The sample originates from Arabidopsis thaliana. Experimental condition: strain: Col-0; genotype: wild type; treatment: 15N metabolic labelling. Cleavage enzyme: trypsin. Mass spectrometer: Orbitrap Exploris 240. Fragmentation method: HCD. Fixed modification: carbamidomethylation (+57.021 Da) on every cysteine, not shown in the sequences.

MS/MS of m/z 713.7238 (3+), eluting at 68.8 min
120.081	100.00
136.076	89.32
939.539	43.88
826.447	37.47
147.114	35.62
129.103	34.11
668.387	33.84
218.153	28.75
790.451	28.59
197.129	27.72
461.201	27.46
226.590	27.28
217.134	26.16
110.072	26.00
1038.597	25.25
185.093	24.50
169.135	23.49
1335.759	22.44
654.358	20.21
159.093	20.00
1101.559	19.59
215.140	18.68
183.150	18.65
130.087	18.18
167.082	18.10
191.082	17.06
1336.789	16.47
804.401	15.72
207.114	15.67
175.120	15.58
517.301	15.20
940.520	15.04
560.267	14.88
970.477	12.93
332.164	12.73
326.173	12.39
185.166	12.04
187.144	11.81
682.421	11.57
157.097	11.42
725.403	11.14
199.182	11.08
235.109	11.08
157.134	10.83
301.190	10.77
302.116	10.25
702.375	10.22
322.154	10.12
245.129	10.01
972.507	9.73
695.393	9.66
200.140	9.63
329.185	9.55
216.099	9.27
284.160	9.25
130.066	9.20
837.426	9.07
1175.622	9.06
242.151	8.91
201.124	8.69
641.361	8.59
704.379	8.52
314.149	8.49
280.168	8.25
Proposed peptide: VPSFEPFPSLVLTAHGIEAK (confidence 99%)
Calculated monoisotopic mass: 2138.1412 Da; Mass error: +3.9 ppm; Intensity explained: 65%; Bonds covered: 12 of 19; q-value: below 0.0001; Neutral mass: 2138.150 Da; Residues whose order the peaks leave open: V1-P2, F4-E5, P6-F7, P8-L10, G16-E18
Interpreted peaks: imm. H 110.072, imm. F 120.081, y1-18 129.103, y1-17 130.087, y1 147.114, internal PS-28 157.097, internal PS-18 167.082, a2 169.135, internal PS 185.093, internal LT-28 187.144, b2 197.129, y2-18 200.140, y2-17 201.124, internal SF-28 207.114, internal LT 215.140, internal PF-28 217.134, y2 218.153, internal SF 235.109, internal PF 245.129, b3 284.160, internal PSF-18 314.149, y3-18 329.185, internal PSF 332.164, y5 517.301, b5 560.267, y6 654.358, y13(2+) 668.387, y7 725.403, y15(2+) 790.451, b7 804.401, y8 826.447, y9 939.539, b9-18 970.477, y10 1038.597, b10 1101.559, y13 1335.759